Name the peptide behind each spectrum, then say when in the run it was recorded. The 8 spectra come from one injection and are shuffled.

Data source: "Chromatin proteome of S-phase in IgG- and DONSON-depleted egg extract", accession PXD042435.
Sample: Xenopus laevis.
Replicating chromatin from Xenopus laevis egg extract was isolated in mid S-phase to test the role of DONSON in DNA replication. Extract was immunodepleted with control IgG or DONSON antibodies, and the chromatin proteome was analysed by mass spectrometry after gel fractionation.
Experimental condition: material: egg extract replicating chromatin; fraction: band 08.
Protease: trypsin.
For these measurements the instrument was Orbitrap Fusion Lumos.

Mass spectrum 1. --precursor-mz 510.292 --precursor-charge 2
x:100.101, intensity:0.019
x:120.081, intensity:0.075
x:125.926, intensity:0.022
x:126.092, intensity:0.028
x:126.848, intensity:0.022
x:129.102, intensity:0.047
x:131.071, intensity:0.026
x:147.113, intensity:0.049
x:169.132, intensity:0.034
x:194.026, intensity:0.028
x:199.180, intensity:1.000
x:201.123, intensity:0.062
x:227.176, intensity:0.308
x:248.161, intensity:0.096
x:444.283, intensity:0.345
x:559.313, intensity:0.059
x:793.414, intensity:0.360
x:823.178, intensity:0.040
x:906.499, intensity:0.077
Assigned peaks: 147.11 y1 | 248.16 y2 | 444.28 y4 | 559.31 y5 | 793.41 y7 | 906.50 y8 | 227.18 b2 | 129.10 y1-H2O | 199.18 a2 | 201.12 internal LS | 120.08 imm. F
Candidate sequences:
* ILSFDPVTK, firm, 99%
RT (min): 22.2

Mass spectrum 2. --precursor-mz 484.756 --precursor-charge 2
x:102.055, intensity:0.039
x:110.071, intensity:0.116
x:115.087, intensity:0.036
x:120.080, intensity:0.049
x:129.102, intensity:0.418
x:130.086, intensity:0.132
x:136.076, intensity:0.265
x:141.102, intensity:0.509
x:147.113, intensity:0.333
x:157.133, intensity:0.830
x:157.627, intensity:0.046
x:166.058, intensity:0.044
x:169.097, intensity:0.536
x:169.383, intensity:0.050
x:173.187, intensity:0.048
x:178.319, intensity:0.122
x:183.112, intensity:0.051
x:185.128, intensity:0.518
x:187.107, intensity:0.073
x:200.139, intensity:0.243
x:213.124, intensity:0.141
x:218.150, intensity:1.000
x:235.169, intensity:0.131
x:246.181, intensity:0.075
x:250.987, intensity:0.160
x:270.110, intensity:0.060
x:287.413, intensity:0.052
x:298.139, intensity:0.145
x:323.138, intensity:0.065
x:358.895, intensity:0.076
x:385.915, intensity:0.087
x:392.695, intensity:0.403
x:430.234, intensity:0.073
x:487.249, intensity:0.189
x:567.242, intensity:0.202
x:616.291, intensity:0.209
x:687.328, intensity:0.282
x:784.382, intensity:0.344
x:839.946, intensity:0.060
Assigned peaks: 147.11 y1 | 218.15 y2 | 487.25 y5 | 616.29 y6 | 687.33 y7 | 784.38 y8 | 392.70 y8++ | 185.13 b2 | 129.10 y1-H2O | 130.09 y1-NH3 | 200.14 y2-H2O | 157.13 a2 | 141.10 internal AP-CO | 169.10 internal AP | 270.11 internal GPD | 298.14 internal PAE | 567.24 internal PAEGPD | 102.06 imm. E
Candidate sequences:
* IAPAEGPDAK, firm, 99%
RT (min): 13.4

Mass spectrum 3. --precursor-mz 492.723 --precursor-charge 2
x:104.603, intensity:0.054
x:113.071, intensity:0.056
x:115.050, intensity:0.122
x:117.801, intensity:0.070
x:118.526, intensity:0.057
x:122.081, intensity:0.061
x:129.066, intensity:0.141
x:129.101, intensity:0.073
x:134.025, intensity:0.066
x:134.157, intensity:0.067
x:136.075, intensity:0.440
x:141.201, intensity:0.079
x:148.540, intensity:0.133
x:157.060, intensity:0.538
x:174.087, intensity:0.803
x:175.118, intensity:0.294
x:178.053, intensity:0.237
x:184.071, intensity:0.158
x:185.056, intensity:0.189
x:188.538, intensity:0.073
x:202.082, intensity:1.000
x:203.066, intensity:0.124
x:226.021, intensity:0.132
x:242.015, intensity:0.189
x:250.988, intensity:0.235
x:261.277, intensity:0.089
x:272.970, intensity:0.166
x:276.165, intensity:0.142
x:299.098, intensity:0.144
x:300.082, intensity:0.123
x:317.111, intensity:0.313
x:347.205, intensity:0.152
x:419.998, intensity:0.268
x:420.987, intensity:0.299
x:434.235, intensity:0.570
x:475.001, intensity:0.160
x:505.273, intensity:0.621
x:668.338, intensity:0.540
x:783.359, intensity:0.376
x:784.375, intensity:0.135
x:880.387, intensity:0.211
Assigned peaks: 175.12 y1 | 276.17 y2 | 347.21 y3 | 434.24 y4 | 505.27 y5 | 668.34 y6 | 783.36 y7 | 202.08 b2 | 317.11 b3 | 184.07 b2-H2O | 185.06 b2-NH3 | 299.10 b3-H2O | 300.08 b3-NH3 | 174.09 a2 | 203.07 internal SD | 136.08 imm. Y
Candidate sequences:
* NSDYASATR, firm, 99%
RT (min): 12.3

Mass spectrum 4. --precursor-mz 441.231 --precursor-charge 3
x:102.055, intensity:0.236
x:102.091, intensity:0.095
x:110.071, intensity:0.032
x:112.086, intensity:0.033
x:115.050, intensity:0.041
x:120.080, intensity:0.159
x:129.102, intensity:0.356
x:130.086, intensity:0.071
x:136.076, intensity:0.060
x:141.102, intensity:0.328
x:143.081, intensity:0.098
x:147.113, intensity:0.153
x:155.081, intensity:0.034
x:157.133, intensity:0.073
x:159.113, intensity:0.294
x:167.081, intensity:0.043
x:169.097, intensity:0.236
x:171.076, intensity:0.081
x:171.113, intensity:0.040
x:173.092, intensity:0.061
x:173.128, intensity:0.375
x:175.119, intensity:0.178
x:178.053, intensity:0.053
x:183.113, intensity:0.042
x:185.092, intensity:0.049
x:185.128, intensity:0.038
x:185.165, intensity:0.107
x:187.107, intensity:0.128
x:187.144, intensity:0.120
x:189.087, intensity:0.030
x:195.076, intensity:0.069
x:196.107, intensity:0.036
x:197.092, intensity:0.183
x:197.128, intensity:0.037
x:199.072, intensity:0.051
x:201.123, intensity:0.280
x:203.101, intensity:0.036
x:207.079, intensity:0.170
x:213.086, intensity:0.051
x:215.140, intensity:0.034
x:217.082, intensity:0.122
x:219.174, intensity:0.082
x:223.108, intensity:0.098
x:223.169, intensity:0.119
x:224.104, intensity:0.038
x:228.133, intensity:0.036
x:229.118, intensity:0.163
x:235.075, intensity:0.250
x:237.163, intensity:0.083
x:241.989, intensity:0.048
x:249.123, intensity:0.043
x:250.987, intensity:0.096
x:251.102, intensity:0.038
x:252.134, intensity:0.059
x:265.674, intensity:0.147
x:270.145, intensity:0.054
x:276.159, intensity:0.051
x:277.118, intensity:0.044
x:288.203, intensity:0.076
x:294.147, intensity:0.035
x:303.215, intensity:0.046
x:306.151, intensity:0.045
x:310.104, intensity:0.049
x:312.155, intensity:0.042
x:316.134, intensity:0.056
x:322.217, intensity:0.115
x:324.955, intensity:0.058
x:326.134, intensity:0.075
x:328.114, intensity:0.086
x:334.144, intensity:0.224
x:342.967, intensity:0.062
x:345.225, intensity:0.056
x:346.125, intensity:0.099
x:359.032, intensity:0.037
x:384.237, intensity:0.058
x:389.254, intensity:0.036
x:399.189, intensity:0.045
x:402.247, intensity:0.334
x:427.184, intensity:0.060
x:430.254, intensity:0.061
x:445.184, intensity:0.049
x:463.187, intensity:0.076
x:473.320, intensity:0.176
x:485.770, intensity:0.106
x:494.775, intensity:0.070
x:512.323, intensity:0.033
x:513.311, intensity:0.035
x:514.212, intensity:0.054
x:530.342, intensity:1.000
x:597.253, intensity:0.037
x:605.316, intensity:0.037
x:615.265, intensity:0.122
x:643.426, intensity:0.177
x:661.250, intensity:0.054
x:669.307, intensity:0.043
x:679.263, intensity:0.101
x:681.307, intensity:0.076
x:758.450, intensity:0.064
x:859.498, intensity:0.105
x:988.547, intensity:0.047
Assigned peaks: 147.11 y1 | 303.22 y2 | 473.32 y4 | 237.16 y4++ | 530.34 y5 | 265.67 y5++ | 643.43 y6 | 322.22 y6++ | 758.45 y7 | 859.50 y8 | 430.25 y8++ | 988.55 y9 | 494.78 y9++ | 235.08 b2 | 334.14 b3 | 463.19 b4 | 679.26 b6 | 129.10 y1-H2O | 130.09 y1-NH3 | 513.31 y5-NH3 | 485.77 y9-H2O++ | 171.08 b2-CH4SO | 270.15 b3-CH4SO | 316.13 b3-H2O | 399.19 b4-CH4SO | 615.27 b6-CH4SO | 661.25 b6-H2O | 207.08 a2 | 306.15 a3 | 228.13 internal IGG | 328.11 internal ETD-H2O | 346.13 internal ETD | 384.24 internal GGLR | 102.06 imm. E | 112.09 imm. R-NH3
Candidate sequences:
* M[+15.9949]SVETDIGGLRK, firm, 99%
RT (min): 16.4

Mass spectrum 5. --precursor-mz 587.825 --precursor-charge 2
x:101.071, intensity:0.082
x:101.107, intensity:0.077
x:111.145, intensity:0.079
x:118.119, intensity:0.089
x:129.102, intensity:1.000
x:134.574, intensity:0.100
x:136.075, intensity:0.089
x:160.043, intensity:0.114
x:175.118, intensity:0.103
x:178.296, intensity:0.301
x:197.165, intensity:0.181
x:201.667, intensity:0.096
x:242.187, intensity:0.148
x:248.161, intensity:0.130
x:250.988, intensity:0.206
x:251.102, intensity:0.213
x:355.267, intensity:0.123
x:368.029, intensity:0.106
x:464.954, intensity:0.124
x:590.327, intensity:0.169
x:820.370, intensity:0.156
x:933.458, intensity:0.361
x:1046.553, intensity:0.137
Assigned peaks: 175.12 y1 | 590.33 y5 | 820.37 y7 | 933.46 y8 | 1046.55 y9 | 242.19 b2 | 355.27 b3 | 101.11 a1
Candidate sequences:
* KLIDDTNISR, firm, 99%
RT (min): 15.7

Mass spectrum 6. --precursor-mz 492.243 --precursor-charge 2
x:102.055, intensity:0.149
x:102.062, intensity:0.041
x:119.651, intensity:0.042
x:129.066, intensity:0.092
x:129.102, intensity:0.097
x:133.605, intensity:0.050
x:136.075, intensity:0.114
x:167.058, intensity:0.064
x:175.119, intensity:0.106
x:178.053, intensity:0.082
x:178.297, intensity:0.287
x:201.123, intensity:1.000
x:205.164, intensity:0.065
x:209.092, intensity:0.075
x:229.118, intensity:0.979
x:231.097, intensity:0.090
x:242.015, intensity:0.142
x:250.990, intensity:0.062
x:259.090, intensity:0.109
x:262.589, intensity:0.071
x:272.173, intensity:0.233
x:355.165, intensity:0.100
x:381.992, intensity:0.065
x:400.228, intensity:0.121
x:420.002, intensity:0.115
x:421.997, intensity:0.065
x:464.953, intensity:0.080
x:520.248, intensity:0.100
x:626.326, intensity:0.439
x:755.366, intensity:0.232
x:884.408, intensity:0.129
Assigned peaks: 175.12 y1 | 272.17 y2 | 400.23 y3 | 626.33 y5 | 755.37 y6 | 884.41 y7 | 229.12 b2 | 201.12 a2 | 231.10 internal EE-CO | 259.09 internal EE | 102.06 imm. E
Candidate sequences:
* VEEPEQPR, firm, 99%
RT (min): 13.1

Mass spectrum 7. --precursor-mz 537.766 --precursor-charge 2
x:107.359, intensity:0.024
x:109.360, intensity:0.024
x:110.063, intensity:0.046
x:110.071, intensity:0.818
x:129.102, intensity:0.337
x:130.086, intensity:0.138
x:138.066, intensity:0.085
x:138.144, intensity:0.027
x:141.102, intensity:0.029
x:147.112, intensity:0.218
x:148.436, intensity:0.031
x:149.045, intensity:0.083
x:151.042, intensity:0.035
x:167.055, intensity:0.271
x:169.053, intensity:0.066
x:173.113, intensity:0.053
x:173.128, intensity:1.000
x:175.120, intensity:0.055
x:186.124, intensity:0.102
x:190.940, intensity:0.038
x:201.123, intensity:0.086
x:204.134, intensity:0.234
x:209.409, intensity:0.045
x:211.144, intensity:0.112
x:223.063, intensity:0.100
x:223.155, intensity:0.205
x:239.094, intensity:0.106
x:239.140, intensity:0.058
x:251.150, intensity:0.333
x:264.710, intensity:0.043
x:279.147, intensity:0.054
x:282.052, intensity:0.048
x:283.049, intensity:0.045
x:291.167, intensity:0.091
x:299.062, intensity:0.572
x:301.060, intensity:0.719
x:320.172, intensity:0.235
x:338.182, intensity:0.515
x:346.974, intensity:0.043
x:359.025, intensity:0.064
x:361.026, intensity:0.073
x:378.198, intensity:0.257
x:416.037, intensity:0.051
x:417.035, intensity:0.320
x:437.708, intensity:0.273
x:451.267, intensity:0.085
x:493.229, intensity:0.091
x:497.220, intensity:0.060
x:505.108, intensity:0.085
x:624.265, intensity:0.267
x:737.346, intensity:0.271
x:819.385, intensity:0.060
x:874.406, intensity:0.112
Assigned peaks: 147.11 y1 | 204.13 y2 | 291.17 y3 | 378.20 y4 | 493.23 y5 | 624.27 y6 | 737.35 y7 | 874.41 y8 | 437.71 y8++ | 201.12 b2 | 338.18 b3 | 451.27 b4 | 129.10 y1-H2O | 130.09 y1-NH3 | 186.12 y2-H2O | 320.17 b3-H2O | 173.13 a2 | 223.16 internal IH-CO | 251.15 internal IH | 497.22 internal HLMD | 110.07 imm. H
Candidate sequences:
* SIHLMDSSGK, firm, 99%
RT (min): 15.3

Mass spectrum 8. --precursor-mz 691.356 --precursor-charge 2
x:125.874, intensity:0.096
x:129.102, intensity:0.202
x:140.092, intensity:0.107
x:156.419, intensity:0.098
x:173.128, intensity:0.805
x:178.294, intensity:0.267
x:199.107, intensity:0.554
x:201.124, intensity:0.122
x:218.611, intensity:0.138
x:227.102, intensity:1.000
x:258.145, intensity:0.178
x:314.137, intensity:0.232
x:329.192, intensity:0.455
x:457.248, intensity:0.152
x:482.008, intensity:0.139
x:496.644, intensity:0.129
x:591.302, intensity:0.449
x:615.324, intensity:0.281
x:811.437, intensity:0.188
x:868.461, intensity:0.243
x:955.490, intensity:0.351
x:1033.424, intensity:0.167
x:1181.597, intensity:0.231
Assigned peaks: 329.19 y3 | 457.25 y4 | 615.32 y6 | 811.44 y8 | 868.46 y9 | 955.49 y10 | 1181.60 y12 | 591.30 y12++ | 201.12 b2 | 173.13 a2 | 199.11 internal PE-CO | 227.10 internal PE | 258.15 internal VSA
Candidate sequences:
* SLPESGPVSAQPGR, firm, 99%
RT (min): 16.4